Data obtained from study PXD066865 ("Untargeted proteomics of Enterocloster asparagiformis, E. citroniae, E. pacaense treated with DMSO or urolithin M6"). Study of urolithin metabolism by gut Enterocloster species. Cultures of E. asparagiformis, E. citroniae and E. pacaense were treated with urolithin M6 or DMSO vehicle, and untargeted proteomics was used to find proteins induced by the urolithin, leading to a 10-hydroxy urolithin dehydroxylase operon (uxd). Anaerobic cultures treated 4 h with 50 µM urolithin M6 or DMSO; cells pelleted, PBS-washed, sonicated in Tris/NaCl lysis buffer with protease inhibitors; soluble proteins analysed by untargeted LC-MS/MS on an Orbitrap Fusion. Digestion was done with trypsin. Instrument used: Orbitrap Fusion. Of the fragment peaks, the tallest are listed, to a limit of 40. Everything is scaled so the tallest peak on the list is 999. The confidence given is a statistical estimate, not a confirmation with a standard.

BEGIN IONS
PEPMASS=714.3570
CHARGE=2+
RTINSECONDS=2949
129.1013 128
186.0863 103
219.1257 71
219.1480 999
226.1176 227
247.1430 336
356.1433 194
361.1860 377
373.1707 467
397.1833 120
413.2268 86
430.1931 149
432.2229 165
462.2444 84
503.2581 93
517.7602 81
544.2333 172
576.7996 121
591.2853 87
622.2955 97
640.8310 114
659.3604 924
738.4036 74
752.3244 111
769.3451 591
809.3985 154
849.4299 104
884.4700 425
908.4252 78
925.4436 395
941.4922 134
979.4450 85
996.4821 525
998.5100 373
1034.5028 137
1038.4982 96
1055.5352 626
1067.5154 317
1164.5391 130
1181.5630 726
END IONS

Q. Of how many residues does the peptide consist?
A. It contains 14 residues.

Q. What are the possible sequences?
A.
1. FVNAARPQGGGPQE (almost certain, 99%)

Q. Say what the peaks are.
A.
186.09	NA internal
219.15	a2
226.12	PQ internal
247.14	b2
356.14	y3-NH3
361.19	b3
373.17	y3
397.18	PQGGG internal
413.23	NAAR internal
430.19	y4
432.22	b4
462.24	b9-H2O 2+
503.26	b5
544.23	y6
576.80	b12 2+
591.29	y12 2+
640.83	b13 2+
659.36	b6
738.40	b7-H2O
752.32	y8-NH3
769.35	y8
884.47	b8
908.43	y9-NH3
925.44	y9
941.49	b9
996.48	y10
998.51	b10
1055.54	b11
1067.52	y11
1164.54	y12-NH3
1181.56	y12